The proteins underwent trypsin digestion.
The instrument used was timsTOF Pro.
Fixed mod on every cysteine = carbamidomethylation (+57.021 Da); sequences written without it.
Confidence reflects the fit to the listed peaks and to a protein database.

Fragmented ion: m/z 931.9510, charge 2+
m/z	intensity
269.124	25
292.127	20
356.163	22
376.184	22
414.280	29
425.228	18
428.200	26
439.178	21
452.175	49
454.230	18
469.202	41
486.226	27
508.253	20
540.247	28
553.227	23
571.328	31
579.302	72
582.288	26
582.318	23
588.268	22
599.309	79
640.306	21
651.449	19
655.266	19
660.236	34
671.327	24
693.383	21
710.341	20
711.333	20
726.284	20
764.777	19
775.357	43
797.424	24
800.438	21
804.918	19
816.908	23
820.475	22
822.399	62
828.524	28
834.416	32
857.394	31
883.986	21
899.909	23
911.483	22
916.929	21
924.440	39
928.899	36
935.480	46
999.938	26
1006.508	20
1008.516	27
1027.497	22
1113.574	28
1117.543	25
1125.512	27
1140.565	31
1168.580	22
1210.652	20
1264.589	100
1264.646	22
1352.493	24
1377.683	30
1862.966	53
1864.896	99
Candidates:
1. GSNINIEEALNEFWAR | 90%
PTMs: none | Calculated monoisotopic mass: 1861.8959 Da | Cleavages seen: 6 of 15 | Neutral mass: 1861.887 Da
Assignments:
269.124	25	none
292.127	20	none
356.163	22	none
376.184	22	none
414.280	29	none
425.228	18	none
428.200	26	none
439.178	21	none
452.175	49	none
454.230	18	none
469.202	41	b5-17
486.226	27	b5
508.253	20	none
540.247	28	none
553.227	23	none
571.328	31	none
579.302	72	y4
582.288	26	b6-17
582.318	23	none
588.268	22	none
599.309	79	b6
640.306	21	none
651.449	19	none
655.266	19	none
660.236	34	none
671.327	24	none
693.383	21	none
710.341	20	b7-18
711.333	20	b7-17
726.284	20	none
764.777	19	none
775.357	43	none
797.424	24	none
800.438	21	none
804.918	19	none
816.908	23	none
820.475	22	none
822.399	62	y6
828.524	28	none
834.416	32	none
857.394	31	b8
883.986	21	none
899.909	23	none
911.483	22	none
916.929	21	none
924.440	39	none
928.899	36	none
935.480	46	y7
999.938	26	none
1006.508	20	y8
1008.516	27	none
1027.497	22	none
1113.574	28	none
1117.543	25	y9-18
1125.512	27	none
1140.565	31	none
1168.580	22	none
1210.652	20	none
1264.589	100	y10
1264.646	22	none
1352.493	24	none
1377.683	30	y11
1862.966	53	none
1864.896	99	none